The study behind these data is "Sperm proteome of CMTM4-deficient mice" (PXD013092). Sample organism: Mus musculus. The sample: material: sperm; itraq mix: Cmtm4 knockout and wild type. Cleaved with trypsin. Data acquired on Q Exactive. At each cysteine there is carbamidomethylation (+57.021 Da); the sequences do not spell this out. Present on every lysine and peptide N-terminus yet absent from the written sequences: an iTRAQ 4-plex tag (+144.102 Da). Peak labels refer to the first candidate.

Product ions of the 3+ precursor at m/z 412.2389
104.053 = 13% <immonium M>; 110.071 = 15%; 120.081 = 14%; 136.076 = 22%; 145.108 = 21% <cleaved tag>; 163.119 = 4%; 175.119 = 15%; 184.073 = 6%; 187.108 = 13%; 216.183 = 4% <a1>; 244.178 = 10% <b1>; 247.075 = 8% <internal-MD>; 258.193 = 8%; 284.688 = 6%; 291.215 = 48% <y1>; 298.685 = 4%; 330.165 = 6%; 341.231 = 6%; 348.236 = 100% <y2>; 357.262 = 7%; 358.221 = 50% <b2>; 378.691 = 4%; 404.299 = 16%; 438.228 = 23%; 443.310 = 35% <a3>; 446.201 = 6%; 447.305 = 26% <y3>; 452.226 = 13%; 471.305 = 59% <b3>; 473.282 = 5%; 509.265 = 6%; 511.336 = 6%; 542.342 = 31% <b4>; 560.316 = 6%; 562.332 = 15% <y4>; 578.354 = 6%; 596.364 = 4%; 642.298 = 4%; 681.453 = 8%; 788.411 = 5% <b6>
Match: VNLAMDVGK
Certainty: 0.99
PTMs: only the fixed ones
Elemental formula: C48[13C]6H95N13[15N]2O15S
Theoretical neutral mass: 1233.6995 Da
Error: -3.7 ppm
Intensity explained: 64%
Cleavages seen: 8 of 8
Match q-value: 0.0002
Order not shown by the fragments: none